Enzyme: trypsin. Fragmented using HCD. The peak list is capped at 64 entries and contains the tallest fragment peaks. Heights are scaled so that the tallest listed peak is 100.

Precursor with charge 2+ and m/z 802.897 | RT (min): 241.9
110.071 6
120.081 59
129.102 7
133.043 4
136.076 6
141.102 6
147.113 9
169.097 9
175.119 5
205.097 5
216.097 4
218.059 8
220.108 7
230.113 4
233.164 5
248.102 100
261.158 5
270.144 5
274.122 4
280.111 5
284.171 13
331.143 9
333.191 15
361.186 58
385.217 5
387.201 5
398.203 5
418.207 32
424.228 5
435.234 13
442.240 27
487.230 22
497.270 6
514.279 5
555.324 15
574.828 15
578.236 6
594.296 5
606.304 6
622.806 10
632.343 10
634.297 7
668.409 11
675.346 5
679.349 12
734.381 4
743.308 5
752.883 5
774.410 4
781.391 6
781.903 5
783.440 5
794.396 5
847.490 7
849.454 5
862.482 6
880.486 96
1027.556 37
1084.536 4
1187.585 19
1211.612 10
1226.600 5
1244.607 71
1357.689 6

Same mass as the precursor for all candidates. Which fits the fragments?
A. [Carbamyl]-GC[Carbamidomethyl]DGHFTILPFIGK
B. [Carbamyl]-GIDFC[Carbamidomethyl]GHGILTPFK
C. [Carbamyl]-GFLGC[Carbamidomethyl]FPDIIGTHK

Candidate C: [Carbamyl]-GFLGC[Carbamidomethyl]FPDIIGTHK. A count of matched b and y ions gives 2 for A, 2 for B and 21 for C.

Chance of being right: 99%
Explained peaks:
147.113  y1 +K
284.171  y2 +H
385.217  y3 +T
442.240  y4 +G
555.324  y5 +I
668.409  y6 +I
783.440  y7 +D
880.486  y8 +P
1027.556  y9 +F
514.279  y9^2+
1187.585  y10 +C[Carbamidomethyl]
594.296  y10^2+
1244.607  y11 +G
622.806  y11^2+
1357.689  y12 +L
679.349  y12^2+
752.883  y13^2+ +F
248.102  b2 +[Carbamyl]-GF
361.186  b3 +L
418.207  b4 +G
578.236  b5 +C[Carbamidomethyl]
129.102  y1-18
424.228  y4-18
862.482  y8-18
1226.600  y11-18
220.108  a2
333.191  a3
218.059  int GC[Carbamidomethyl]
233.164  int FL-28
261.158  int FL
331.143  int LGC[Carbamidomethyl]
110.071  immonium H
120.081  immonium F
133.043  immonium C(cam)